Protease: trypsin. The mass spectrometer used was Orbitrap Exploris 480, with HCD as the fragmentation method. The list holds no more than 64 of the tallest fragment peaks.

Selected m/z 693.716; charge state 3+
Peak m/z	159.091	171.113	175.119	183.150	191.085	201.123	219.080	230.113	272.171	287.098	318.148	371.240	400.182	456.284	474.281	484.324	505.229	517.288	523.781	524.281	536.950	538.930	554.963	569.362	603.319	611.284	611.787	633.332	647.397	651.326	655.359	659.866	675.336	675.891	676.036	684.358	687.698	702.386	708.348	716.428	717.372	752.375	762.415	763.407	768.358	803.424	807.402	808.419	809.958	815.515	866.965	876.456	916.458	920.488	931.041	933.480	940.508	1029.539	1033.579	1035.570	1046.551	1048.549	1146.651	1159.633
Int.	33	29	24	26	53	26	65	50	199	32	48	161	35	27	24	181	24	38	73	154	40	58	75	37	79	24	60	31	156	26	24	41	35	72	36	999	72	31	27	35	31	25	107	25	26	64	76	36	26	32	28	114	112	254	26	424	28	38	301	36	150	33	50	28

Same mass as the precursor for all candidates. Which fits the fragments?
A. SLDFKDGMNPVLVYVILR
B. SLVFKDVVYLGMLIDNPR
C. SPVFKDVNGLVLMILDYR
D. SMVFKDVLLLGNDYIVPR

Answer: D (SMVFKDVLLLGNDYIVPR).

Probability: 0.99
Fragment ions: y8 933.480, b9 1033.579, b8 920.488, y2 272.171, y4 484.324, y3 371.240, y5 647.397, y9 1046.551, y7 876.456, y8-17 916.458, y6 762.415, b7 807.402, y9(2+) 523.781, parent-18(3+) 687.698, b2 219.080, a2 191.085, b10 1146.651, b3 318.148, y9-17 1029.539, b9(2+) 517.288, int(LGND) 400.182, int(GND) 287.098, int(LG) 171.113, y10 1159.633, b6 708.348, int(KDVL) 456.284, y16(2+) 931.041, y1 175.119